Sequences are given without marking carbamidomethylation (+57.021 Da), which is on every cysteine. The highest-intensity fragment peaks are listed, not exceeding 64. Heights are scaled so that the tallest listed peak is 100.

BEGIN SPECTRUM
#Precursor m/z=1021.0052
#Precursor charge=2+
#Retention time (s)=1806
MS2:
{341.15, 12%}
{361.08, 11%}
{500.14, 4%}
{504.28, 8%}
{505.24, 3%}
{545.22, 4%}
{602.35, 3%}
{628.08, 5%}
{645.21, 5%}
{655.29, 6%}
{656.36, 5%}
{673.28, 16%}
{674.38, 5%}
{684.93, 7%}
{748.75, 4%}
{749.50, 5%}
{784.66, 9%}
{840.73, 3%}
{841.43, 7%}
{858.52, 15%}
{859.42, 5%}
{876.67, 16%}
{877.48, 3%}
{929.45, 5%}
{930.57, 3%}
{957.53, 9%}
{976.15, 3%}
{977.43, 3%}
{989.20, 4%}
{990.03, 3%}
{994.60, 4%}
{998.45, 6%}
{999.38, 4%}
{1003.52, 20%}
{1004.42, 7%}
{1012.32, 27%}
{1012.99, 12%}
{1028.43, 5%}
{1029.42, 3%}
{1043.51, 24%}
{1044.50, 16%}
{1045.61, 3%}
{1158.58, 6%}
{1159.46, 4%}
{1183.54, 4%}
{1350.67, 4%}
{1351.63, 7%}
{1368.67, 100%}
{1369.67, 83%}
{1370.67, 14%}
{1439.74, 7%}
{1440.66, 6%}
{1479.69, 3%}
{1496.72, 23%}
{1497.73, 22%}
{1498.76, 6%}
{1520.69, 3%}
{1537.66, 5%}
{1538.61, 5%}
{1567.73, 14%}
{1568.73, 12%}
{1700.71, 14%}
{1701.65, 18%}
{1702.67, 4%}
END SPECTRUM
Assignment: CEALAGAPLDNAPKEYPPK, very strong
Backbone bonds with an ion: 12 of 18
Order taken from the database: C1-E2, P8-L9, P13-E15, P17-K19
What each peak is: 1368.67: y12 | 1369.67: y12 M+1 | 1043.51: y9 | 1496.72: y14 | 1497.73: y14 M+1 | 1701.65: b16 M+1 | 876.67: y17^2 | 1044.50: y9 M+1 | 673.28: b7 | 858.52: y7 | 1700.71: b16 | 1567.73: y15 | 1012.99: precursor-17^2 | 341.15: y3 | 1568.73: y15 M+1 | 361.08: b3 | 784.66: y15^2 | 504.28: y4 | 684.93: y12^2 | 1439.74: y13 | 841.43: y7-17 | 1351.63: y12-17 | 1158.58: y10 | 1440.66: y13 M+1 | 998.45: b10 | 655.29: b7-18 | 1538.61: b15 M+1 | 674.38: b7 M+1 | 1537.66: b15 | 645.21: a7 | 929.45: y8 | 859.42: y7 M+1 | 1183.54: b12 | 1350.67: y12-18 | 748.75: y14^2 | 999.38: b10 M+1 | 1159.46: y10 M+1 | 545.22: b5 | 505.24: y4 M+1 | 1479.69: y14-17 | 602.35: b6 | 930.57: y8 M+1 | 1520.69: b15-17

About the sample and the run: Experimental condition: run type: standard; material: synthetic tryptic peptide pool. Spectra were acquired by CID fragmentation; the instrument was Orbitrap Fusion ETD. The fragment scans are low resolution (about ±0.5 m/z). No biological sample was used; the peptides were synthesised.